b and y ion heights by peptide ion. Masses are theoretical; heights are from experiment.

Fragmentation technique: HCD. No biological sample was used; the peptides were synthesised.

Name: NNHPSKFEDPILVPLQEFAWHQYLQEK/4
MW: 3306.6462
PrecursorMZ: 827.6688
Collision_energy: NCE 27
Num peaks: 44
147.113 9 y1
229.093 3 b2
276.155 7 y2
366.152 17 b3
404.214 3 y3
413.204 3 b7(2+)
473.243 2 y7(2+)
477.725 5 b8(2+)
517.298 3 y4
535.239 28 b9(2+)
583.765 11 b10(2+)
606.305 17 y14(3+)
639.328 5 y15(3+)
640.307 24 b11(2+)
675.336 3 y10(2+)
680.361 6 y5
696.849 29 b12(2+)
746.383 24 b13(2+)
747.069 8 y18(3+)
785.411 2 y19(3+)
803.886 5 y12(2+)
808.420 5 y6
825.400 2 b7
860.428 5 y13(2+)
908.954 100 y14(2+)
915.481 2 b16(2+)
945.479 13 y7
954.443 5 b8
958.489 22 y15(2+)
980.002 3 b17(2+)
981.508 11 y24(3+)
1011.507 1 b25(3+)
1015.031 22 y16(2+)
1069.470 16 b9
1071.573 5 y17(2+)
1120.099 17 y18(2+)
1131.558 7 y8
1202.595 5 y9
1349.664 2 y10
1392.691 2 b12
1471.758 1 y24(2+)
1478.706 3 y11
1491.759 3 b13
1816.902 5 y14

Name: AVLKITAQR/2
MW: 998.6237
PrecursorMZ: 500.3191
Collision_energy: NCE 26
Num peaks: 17
171.113 28 b2
175.119 8 y1
284.197 15 b3
303.178 3 y2
358.724 36 y6(2+)
374.215 10 y3
412.292 7 b4
415.266 94 y7(2+)
464.801 14 y8(2+)
475.262 56 y4
525.376 17 b5
588.346 100 y5
626.424 3 b6
697.461 1 b7
716.441 43 y6
825.519 1 b8
829.525 30 y7

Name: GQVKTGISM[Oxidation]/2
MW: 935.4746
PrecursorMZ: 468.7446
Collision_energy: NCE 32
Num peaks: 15
166.053 96 y1
186.087 87 b2
253.085 100 y2
285.156 15 b3
286.164 1 b6(2+)
366.169 3 y3
413.251 2 b4
423.191 3 y4
514.298 5 b5
524.238 10 y5
571.320 12 b6
652.333 32 y6
684.404 12 b7
751.402 34 y7
771.436 4 b8

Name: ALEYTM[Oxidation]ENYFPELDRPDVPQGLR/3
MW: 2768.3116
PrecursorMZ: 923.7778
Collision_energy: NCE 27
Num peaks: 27
175.119 2 y1
185.128 41 b2
314.171 33 b3
477.234 6 b4
519.296 8 y9(2+)
570.336 5 y5
576.810 6 y10(2+)
578.282 5 b5
633.352 8 y11(2+)
669.404 20 y6
697.873 3 y12(2+)
725.317 4 b6
746.399 100 y13(2+)
819.934 51 y14(2+)
854.360 4 b7
881.484 4 y8
901.465 34 y15(2+)
958.487 48 y16(2+)
968.403 2 b8
1023.008 47 y17(2+)
1037.585 5 y9
1096.526 40 y18(2+)
1131.466 4 b9
1147.050 58 y19(2+)
1228.581 26 y20(2+)
1278.535 2 b10
1293.103 13 y21(2+)